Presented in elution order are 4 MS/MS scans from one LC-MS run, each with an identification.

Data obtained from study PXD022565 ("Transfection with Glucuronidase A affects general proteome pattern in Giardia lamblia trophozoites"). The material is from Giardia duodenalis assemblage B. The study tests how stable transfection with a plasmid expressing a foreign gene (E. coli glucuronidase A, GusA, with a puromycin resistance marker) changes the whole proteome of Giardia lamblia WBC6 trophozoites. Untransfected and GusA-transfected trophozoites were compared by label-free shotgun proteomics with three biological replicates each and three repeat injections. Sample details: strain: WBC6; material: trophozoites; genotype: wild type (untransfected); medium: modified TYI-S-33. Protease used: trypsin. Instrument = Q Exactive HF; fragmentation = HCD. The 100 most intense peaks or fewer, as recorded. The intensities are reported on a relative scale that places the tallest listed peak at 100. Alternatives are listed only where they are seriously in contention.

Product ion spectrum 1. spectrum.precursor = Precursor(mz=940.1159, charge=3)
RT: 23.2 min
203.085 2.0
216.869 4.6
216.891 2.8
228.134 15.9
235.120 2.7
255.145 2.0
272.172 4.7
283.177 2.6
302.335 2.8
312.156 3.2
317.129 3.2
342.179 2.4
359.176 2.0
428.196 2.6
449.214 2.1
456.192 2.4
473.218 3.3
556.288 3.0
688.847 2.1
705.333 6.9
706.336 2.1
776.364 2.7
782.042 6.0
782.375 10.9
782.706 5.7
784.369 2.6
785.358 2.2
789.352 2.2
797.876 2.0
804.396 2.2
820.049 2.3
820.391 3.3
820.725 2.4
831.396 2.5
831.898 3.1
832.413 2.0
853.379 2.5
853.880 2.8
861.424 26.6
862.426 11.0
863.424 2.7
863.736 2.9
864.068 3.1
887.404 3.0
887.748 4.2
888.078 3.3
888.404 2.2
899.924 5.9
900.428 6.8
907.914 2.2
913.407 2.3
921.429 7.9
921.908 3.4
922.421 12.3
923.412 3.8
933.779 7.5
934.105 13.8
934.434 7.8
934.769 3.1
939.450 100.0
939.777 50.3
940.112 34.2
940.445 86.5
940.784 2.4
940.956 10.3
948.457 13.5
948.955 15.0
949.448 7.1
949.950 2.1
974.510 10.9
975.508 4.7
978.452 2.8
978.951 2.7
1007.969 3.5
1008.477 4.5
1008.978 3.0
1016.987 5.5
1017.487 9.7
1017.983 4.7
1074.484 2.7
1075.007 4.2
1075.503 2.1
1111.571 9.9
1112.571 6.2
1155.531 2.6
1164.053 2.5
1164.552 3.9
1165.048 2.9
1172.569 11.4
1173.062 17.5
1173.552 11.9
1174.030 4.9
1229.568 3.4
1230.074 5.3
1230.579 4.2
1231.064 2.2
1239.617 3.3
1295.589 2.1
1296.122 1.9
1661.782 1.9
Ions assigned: [(861.424, "y(8)"), (1173.062, "y(22) 2+ iso1"), (228.134, "b(3)"), (948.955, "y(18) 2+ iso1"), (934.105, "precursor-NH3 3+ iso1"), (948.457, "y(18) 2+"), (1172.569, "y(22) 2+"), (862.426, "y(8) iso1"), (974.510, "y(9)"), (1111.571, "y(10)"), (1017.487, "y(19) 2+ iso1"), (921.429, "b(9)"), (934.434, "precursor-NH3 3+ iso2"), (933.779, "precursor-NH3 3+"), (949.448, "y(18) 2+ iso2"), (705.333, "y(6)"), (900.428, "y(17) 2+ iso1"), (1112.571, "y(10) iso1"), (899.924, "y(17) 2+"), (1016.987, "y(19) 2+"), (1230.074, "y(23) 2+ iso1"), (1017.983, "y(19) 2+ iso2"), (975.508, "y(9) iso1"), (272.172, "y(2)"), (1008.477, "y(19)-H2O 2+ iso1"), (1230.579, "y(23) 2+ iso2"), (1164.552, "y(22)-NH3 2+ iso1"), (1007.969, "y(19)-H2O 2+"), (1229.568, "y(23) 2+"), (921.908, "b(18) 2+"), (1239.617, "y(11)"), (473.218, "b(5)"), (312.156, "internal PVD"), (317.129, "internal AMN"), (934.769, "precursor-NH3 3+ iso3"), (831.898, "y(16) 2+ iso1"), (864.068, "y(24) 3+ iso1"), (556.288, "y(10) 2+"), (1008.978, "y(19)-H2O 2+ iso2"), (1165.048, "y(22)-NH3 2+ iso2"), (863.736, "y(24) 3+"), (853.880, "b(17) 2+ iso1"), (978.452, "b(19) 2+"), (1074.484, "y(20) 2+"), (863.424, "y(8) iso2"), (235.120, "internal HP"), (978.951, "b(19) 2+ iso1"), (1155.531, "b(11)"), (784.369, "b(8)"), (1164.053, "y(22)-NH3 2+"), (853.379, "b(17) 2+"), (831.396, "y(16) 2+"), (456.192, "b(5)-NH3"), (913.407, "b(18)-NH3 2+"), (804.396, "y(7)"), (789.352, "b(16) 2+"), (706.336, "y(6) iso1"), (449.214, "internal PVDH"), (949.950, "y(18) 2+ iso3"), (688.847, "y(12) 2+"), (255.145, "y(2)-NH3"), (359.176, "b(4)"), (203.085, "internal AM"), (1661.782, "y(16)")]
Possible peptides:
- GVAMNPVDHPHGGGNHQHIGVSSC[Carbamidomethyl]VPR isolated at M+2 (0.99)
PTMs: carbamidomethylation on C24
Molecular formula: C117H182N42O36S2
Bond coverage: 16 of 26
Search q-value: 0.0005
Observed mass: 2817.326 Da (M+2 peak)

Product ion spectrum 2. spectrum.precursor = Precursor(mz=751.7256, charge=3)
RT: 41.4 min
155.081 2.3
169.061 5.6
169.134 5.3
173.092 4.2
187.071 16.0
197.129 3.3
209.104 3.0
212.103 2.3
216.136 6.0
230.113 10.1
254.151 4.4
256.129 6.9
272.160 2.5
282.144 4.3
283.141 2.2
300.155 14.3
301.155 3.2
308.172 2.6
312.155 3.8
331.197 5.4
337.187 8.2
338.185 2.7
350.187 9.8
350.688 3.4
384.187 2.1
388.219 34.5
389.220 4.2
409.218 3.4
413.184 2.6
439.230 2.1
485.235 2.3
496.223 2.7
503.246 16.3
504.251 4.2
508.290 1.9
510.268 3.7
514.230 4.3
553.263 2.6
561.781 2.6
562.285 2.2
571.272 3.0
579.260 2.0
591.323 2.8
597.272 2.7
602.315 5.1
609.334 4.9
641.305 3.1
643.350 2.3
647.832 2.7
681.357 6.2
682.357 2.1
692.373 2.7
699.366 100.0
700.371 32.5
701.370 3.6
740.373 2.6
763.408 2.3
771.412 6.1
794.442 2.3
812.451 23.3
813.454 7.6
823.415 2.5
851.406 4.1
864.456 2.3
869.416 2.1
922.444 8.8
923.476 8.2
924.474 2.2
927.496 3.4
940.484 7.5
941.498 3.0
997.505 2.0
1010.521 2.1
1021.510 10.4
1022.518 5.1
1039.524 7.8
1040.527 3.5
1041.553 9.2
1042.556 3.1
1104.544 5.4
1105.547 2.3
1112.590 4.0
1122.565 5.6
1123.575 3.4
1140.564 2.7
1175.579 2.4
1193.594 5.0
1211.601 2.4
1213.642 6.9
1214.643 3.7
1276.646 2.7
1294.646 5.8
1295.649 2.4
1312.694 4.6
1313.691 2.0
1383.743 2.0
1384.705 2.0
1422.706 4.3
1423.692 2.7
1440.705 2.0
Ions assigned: [(699.366, "y(7)"), (388.219, "y(4)"), (700.371, "y(7) iso1"), (812.451, "y(8)"), (503.246, "y(5)"), (187.071, "b(2)"), (300.155, "b(3)"), (1021.510, "b(10)-H2O"), (230.113, "internal TQ"), (350.187, "y(7) 2+"), (1041.553, "y(10)"), (922.444, "b(9)-H2O"), (923.476, "y(9)-NH3"), (1039.524, "b(10)"), (813.454, "y(8) iso1"), (1213.642, "y(12)"), (681.357, "y(7)-H2O"), (216.136, "y(2)-H2O"), (1294.646, "b(13)-H2O"), (169.061, "b(2)-H2O"), (1122.565, "b(11)-H2O"), (331.197, "y(3)"), (169.134, "internal PV-CO"), (1022.518, "b(10)-H2O iso1"), (602.315, "y(6)"), (1193.594, "b(12)-H2O"), (1422.706, "b(14)-H2O"), (514.230, "b(5)-H2O"), (282.144, "b(3)-H2O"), (173.092, "internal TA"), (504.251, "y(5) iso1"), (389.220, "y(4) iso1"), (851.406, "b(8)-H2O"), (1112.590, "y(11)"), (312.155, "internal PVD"), (1214.643, "y(12) iso1"), (701.370, "y(7) iso2"), (1040.527, "b(10) iso1"), (409.218, "internal TVHA"), (1123.575, "b(11)-H2O iso1"), (350.688, "y(7) 2+ iso1"), (197.129, "internal PV"), (1042.556, "y(10) iso1"), (209.104, "internal HA"), (647.832, "b(13)-H2O 2+"), (1140.564, "b(11)"), (1423.692, "b(14)-NH3"), (692.373, "y(14) 2+"), (561.781, "b(11)-H2O 2+"), (413.184, "b(4)-H2O"), (308.172, "internal VHA"), (553.263, "internal PVDGPS"), (272.160, "a(3)"), (1295.649, "b(13)-H2O iso1"), (1211.601, "b(12)"), (155.081, "internal GP"), (794.442, "y(8)-H2O"), (485.235, "y(5)-H2O"), (212.103, "internal TQ-H2O"), (924.474, "y(9)-NH3 iso1"), (562.285, "b(11)-H2O 2+ iso1"), (439.230, "internal TTVH"), (869.416, "b(8)"), (682.357, "y(7)-H2O iso1"), (1383.743, "y(14)"), (1440.705, "b(14)")]
Possible peptides:
- EGLMTTVHAVTATQLPVDGPSK isolated at M+1 (0.99)
PTMs: none
Molecular formula: C97H162N26O33S
Bond coverage: 12 of 21
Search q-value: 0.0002
Protein: Glyceraldehyde-3-phosphate dehydrogenase (QR46_3453, A0A132NR14)
Species: Giardia duodenalis
Observed mass: 2252.155 Da (M+1 peak)

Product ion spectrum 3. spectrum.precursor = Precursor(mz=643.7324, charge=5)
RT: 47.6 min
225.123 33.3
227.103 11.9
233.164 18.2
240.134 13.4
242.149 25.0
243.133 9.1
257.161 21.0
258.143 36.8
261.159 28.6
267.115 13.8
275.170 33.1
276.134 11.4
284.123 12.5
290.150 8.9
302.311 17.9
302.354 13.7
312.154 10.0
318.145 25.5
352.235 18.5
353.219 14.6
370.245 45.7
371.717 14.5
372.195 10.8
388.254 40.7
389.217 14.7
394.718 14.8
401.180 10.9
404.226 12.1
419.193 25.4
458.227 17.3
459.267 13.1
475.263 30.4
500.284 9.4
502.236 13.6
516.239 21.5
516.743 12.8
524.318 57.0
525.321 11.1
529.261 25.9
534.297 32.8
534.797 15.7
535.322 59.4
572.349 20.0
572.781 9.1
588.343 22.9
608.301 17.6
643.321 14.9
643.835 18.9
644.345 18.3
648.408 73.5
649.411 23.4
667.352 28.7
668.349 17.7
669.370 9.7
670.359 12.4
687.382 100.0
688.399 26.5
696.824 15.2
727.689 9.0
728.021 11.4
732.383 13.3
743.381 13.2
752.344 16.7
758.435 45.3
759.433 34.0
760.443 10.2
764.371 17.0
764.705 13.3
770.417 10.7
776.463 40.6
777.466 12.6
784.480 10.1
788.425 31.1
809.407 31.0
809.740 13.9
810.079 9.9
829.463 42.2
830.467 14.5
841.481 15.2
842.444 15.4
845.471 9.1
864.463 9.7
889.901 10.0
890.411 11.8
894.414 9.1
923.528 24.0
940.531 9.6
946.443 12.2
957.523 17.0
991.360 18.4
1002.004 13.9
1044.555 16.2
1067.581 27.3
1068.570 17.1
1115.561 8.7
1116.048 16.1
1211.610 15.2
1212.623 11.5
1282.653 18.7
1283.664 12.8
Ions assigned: [(687.382, "b(6)"), (648.408, "y(5)"), (535.322, "y(4)"), (524.318, "b(5)"), (370.245, "b(3)"), (388.254, "y(3)"), (776.463, "y(6)"), (258.143, "y(2)-NH3"), (275.170, "y(2)"), (788.425, "b(7)"), (809.407, "y(20) 3+"), (261.159, "internal LF"), (318.145, "internal PGY"), (419.193, "internal PGYT"), (242.149, "internal IQ"), (923.528, "y(7)"), (649.411, "y(5) iso1"), (257.161, "y(2)-H2O"), (1282.653, "y(10)"), (352.235, "b(3)-H2O"), (233.164, "internal LF-CO"), (764.371, "b(20) 3+"), (1211.610, "y(9)"), (394.718, "b(7) 2+"), (389.217, "internal FQL"), (353.219, "b(3)-NH3"), (809.740, "y(20) 3+ iso1"), (1002.004, "b(18) 2+"), (764.705, "b(20) 3+ iso1"), (1283.664, "y(10) iso1"), (777.466, "y(6) iso1"), (670.359, "b(6)-NH3"), (1212.623, "y(9) iso1"), (276.134, "internal QF"), (525.321, "b(5) iso1"), (770.417, "b(7)-H2O"), (810.079, "y(20) 3+ iso2"), (669.370, "b(6)-H2O"), (1115.561, "y(18) 2+")]
Possible peptides:
- KIQPGYTPVIDC[Carbamidomethyl]HTAHIAC[Carbamidomethyl]QFQLFLQK isolated at M+1 (0.99)
PTMs: carbamidomethylation on C12 and carbamidomethylation on C19
Molecular formula: C146H225N39O39S2
Bond coverage: 13 of 26
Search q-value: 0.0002
Protein: Elongation factor 1-alpha (QR46_4633, A0A132NMZ1)
Species: Giardia duodenalis
Observed mass: 3213.626 Da (M+1 peak)

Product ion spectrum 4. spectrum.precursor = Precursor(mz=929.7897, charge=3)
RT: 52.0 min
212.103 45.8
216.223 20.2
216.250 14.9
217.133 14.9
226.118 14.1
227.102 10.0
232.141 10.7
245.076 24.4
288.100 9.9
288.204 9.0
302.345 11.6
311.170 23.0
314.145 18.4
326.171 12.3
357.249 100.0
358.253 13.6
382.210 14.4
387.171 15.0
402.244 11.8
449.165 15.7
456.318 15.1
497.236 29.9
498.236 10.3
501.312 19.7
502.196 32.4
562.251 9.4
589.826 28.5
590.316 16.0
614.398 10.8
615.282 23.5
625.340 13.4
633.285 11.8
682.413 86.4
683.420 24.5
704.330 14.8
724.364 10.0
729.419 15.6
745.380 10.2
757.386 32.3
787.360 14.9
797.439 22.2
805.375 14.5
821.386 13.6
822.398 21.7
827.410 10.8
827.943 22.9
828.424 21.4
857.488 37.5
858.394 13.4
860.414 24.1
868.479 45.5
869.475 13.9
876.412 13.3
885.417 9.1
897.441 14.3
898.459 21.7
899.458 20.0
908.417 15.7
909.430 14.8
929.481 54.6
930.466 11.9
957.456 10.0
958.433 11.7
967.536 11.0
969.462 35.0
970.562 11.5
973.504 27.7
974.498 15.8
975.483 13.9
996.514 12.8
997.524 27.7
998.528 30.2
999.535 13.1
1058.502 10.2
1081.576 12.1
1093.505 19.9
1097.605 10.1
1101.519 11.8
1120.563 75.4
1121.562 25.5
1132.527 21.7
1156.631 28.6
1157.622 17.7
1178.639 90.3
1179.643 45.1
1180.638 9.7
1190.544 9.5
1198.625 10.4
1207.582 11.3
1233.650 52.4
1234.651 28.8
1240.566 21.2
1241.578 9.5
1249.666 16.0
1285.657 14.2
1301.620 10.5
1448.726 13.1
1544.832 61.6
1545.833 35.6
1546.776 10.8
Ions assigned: [(357.249, "y(3)"), (1178.639, "y(11)"), (682.413, "y(6)"), (868.479, "y(8)"), (1179.643, "y(11) iso1"), (497.236, "internal PNVAD"), (589.826, "y(11) 2+"), (683.420, "y(6) iso1"), (245.076, "b(2)"), (615.282, "b(6)-H2O"), (311.170, "internal PNV"), (797.439, "y(7)"), (1249.666, "y(12)"), (449.165, "b(4)"), (456.318, "y(4)"), (787.360, "b(8)-H2O"), (704.330, "b(7)"), (805.375, "b(8)"), (382.210, "internal APNV"), (897.441, "y(18)-H2O 2+"), (975.483, "b(10)"), (869.475, "y(8) iso1"), (358.253, "y(3) iso1"), (625.340, "y(12) 2+"), (858.394, "b(9)-H2O"), (876.412, "b(9)"), (326.171, "internal PEV"), (1081.576, "y(10)"), (633.285, "b(6)"), (967.536, "y(9)"), (498.236, "internal PNVAD iso1"), (957.456, "b(10)-H2O"), (1180.638, "y(11) iso2"), (562.251, "b(5)")]
Possible peptides:
- DEFGLAATAVGDEGGFAPNVADPEVPLK isolated at M+1 (0.99)
PTMs: none
Molecular formula: C124H188N30O43
Bond coverage: 17 of 27
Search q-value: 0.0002
Observed mass: 2786.347 Da (M+1 peak)